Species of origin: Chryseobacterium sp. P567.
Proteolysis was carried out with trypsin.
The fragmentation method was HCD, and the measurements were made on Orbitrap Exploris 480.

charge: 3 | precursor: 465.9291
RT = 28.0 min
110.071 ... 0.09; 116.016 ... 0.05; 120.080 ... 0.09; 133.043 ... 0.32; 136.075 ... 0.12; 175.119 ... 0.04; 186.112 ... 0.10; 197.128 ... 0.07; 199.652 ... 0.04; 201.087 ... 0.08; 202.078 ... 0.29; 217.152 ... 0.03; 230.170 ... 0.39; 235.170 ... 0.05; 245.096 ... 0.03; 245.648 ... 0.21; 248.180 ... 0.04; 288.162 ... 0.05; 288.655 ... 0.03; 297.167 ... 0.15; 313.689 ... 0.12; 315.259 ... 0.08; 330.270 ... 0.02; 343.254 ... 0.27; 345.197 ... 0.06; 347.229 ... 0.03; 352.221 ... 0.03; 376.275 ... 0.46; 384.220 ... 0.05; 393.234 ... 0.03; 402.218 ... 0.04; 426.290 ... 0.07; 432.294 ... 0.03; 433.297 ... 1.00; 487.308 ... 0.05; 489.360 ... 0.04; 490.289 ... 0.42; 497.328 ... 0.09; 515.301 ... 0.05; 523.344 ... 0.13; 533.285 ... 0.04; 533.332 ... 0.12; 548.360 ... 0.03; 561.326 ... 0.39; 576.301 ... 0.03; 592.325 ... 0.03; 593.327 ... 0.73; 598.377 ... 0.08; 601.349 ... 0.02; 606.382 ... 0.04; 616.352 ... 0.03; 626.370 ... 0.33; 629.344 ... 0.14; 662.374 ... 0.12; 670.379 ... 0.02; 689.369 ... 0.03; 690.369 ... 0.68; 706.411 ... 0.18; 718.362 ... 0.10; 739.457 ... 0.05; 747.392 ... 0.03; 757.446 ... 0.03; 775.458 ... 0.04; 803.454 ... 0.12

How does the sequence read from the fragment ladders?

The precursor m/z of 465.9291 at charge 3+ translates to a neutral mass of 1394.765 Da.

y-ion series, C-terminus onward, starting at 19.018 (water plus a proton):
y1 376.275: +357.257 = K(+229.16)
y2 433.297: +57.022 = G
y3 593.327: +160.030 = C(+57.02)
y4 706.411: +113.084 = L/I
MH+ - last y ion: 689.36 = an unassigned stretch

b series from the N-terminal end, starting value H+ (1.007):
b1 343.254: +342.247 = L/I with the terminal +229.16
b2 490.289: +147.035 = M(+15.99)
b3 561.326: +71.037 = A
b4 690.369: +129.043 = E
b5 803.454: +113.085 = L/I
Gap between the last b ion and the whole peptide (MH+, less water): 574.31 = an unassigned stretch

Spectrum assigned to [TMT6plex]-IM[Oxidation]AELC[Carbamidomethyl]GK[TMT6plex] (calc. 1394.767 Da). The masses do not tell L from I, so that choice is not read from the ladders.

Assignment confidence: confident, 99%
What each peak is:
133.043: imm C(cam)
201.087: int AE
217.152: y2 2+
230.170: whole tag
288.655: y3-NH3 2+
297.167: y3 2+
315.259: a1
343.254: b1
345.197: y4-NH3 2+
376.275: y1
426.290: b2-CH4SO
433.297: y2
490.289: b2
497.328: b3-CH4SO
533.332: a3
561.326: b3
576.301: y3-NH3
593.327: y3
626.370: b4-CH4SO
662.374: a4
690.369: b4
706.411: y4
739.457: b5-CH4SO
775.458: a5
803.454: b5